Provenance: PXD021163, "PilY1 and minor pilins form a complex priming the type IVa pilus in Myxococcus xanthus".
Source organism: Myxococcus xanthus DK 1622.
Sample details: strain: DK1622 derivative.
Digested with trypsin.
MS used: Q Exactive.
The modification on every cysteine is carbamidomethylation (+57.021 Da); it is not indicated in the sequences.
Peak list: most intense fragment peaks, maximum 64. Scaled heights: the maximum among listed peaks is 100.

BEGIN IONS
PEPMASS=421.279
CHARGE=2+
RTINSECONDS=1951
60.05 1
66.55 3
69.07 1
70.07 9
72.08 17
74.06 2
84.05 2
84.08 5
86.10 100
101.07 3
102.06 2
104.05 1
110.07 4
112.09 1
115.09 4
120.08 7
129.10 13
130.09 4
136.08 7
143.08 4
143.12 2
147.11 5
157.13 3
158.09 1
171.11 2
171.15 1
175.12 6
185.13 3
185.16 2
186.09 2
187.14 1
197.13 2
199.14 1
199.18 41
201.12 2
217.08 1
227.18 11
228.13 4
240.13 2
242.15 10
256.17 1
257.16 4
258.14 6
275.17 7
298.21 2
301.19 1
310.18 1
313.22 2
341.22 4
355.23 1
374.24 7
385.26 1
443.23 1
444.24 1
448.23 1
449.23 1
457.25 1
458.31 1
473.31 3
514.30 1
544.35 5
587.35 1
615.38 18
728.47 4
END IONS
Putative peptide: LLAAVVQK
Confidence: firm, 99%
Next best: nothing close
Calculated mass: 840.5433 Da | Share of listed intensity explained: 81% | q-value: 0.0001 | Protein: S1 RNA binding domain protein (MXAN_1391, Q1DCH5)
Peak identities: 86.10 = imm L/I; 199.18 = a2; 615.38 = y6; 72.08 = imm V; 129.10 = y1-H2O; 227.18 = b2; 242.15 = int AAV; 275.17 = y2; 374.24 = y3; 258.14 = y2-NH3; 147.11 = y1; 84.08 = imm K-NH3; 544.35 = y5; 115.09 = int AA-CO; 257.16 = y2-H2O; 228.13 = int VQ; 341.22 = int AAVV; 143.08 = int AA; 130.09 = y1-NH3; 728.47 = y7; 473.31 = y4; 157.13 = int LA-CO; 185.13 = int LA; 101.07 = imm Q; 84.05 = imm Q-NH3; 298.21 = b3; 143.12 = int AV-CO; 171.11 = int AV; 199.14 = int VV; 171.15 = int VV-CO; 355.23 = int LAAV; 256.17 = int LAA